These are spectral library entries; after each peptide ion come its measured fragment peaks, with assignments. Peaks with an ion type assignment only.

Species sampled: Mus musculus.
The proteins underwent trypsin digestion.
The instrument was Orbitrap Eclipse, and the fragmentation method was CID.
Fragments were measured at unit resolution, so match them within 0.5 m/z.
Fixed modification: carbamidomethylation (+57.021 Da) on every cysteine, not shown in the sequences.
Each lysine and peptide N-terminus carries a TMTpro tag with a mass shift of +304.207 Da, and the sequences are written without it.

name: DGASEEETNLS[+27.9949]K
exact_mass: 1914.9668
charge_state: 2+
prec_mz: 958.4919
masses: [420.18,451.33,477.22,566.20,679.40,764.29,894.59,949.54,1022.42,1023.60,1152.55,1219.43,1237.58,1281.72,1350.60,1351.54,1368.54,1496.75]
heights: [352,258,179,242,335,95,337,109,515,465,404,112,253,239,675,120,516,1000]
ann: ["b1","y1","b2","y2","y3","b5","y5","precursor-H2O++","b7","y6","y7","b9-H2O","b9","y8","b10","b10 isotope","y9","y11"]
Est. probability: 90%

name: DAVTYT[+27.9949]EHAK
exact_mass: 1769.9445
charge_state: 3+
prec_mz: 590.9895
masses: [330.29,420.25,450.29,451.37,452.36,491.24,522.35,523.38,540.98,562.33,585.14,616.30,625.44,659.35,661.08,673.45,676.39,691.49,836.51,854.42,1112.67,1113.66,1181.62]
heights: [242,123,316,1000,101,127,917,133,82,80,142,41,771,254,814,137,201,217,55,120,332,166,36]
ann: ["y3++","b1","y5-H2O++","y1","y1 isotope","b2","y2","y2 isotope","y6++","a3","precursor-H2O+++","b8-H2O++","b8++","y3","b9++","b4-H2O","y9++","b4","b5-H2O","b5","b7","b7 isotope","y7"]
Est. probability: 90%

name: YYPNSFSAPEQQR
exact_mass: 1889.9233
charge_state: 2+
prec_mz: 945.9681
masses: [440.28,468.08,631.21,657.49,728.35,937.21,1163.62,1234.77,1260.68,1423.69]
heights: [72,319,137,130,158,344,154,180,1000,431]
ann: ["a1","b1","b2 or y11++","y5","b3 or y6","precursor-H2O++","y10 or b7","b8","y11","y12"]
Est. probability: 99%